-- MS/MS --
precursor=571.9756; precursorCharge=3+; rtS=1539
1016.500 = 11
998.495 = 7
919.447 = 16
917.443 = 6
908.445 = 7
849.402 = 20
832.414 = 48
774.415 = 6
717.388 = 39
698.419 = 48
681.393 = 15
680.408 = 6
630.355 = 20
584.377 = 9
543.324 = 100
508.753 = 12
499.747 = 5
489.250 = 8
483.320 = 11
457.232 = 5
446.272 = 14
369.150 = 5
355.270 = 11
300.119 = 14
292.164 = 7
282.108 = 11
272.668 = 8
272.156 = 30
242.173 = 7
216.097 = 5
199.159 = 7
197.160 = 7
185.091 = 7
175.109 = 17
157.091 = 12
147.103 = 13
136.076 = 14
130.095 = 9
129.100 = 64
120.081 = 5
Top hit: KIIGATNPSDSSPGTIR
Assignment confidence: confident
Elemental formula: C72H124N22O26
Matched intensity: 60%
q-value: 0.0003
Measured neutral mass: 1712.905 Da
Fragment annotation: 446.272 is y4 | 543.324 is y5 | 630.355 is y6 | 717.388 is y7 | 832.414 is y8 | 919.447 is y9 | 1016.500 is y10 | 508.753 is y10²⁺ | 355.270 is b3 | 584.377 is b6 | 698.419 is b7 | 998.495 is y10-H2O | 499.747 is y10-H2O²⁺ | 680.408 is b7-H2O | 681.393 is b7-NH3 | 185.091 is PS internal | 216.097 is TN internal | 282.108 is PSD-H2O internal | 300.119 is PSD internal

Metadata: The sample is from Musa AAB Group. Fruit pulp proteomes of two plantain banana cultivars were followed from bunch emergence to maturity to study starch and sugar synthesis and breakdown. Five plants per cultivar were sampled repeatedly, one fruit per plant, at successive weeks after bunch emergence (6 to 12 weeks analysed by proteomics), combined with metabolite quantification and flux modelling. Experimental condition: material: fruit pulp; extract: phenol extraction, ammonium acetate precipitation, tryptic digest. Protease used: trypsin. Run on Q Exactive.